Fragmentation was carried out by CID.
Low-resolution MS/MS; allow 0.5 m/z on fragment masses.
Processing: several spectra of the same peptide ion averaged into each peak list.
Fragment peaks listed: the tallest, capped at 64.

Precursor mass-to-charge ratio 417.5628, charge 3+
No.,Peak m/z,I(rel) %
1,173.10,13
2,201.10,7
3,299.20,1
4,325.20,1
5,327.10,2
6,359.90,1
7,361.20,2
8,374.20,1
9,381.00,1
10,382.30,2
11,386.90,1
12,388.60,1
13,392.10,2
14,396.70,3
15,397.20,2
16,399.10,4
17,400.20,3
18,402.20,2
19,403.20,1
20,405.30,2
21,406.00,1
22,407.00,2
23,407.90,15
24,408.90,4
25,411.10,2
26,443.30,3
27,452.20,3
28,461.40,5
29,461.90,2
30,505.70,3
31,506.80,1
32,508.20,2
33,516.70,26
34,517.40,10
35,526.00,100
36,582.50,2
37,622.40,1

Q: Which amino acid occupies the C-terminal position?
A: K, lysine.

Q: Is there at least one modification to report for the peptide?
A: No, none to report.

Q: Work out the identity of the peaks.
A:
y8 2+ 396.70
y9 2+ +E 461.40
y10 2+ +E 526.00
b2 +SL 201.10
y10-H2O 2+ 516.70
a2 173.10

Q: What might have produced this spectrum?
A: SLEEGLHAPIGK (confidence 99%)

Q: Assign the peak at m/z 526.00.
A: The ion observed at m/z 526.00 is y10 2+. It represents the last 10 residues (EEGLHAPIGK), charge 2+.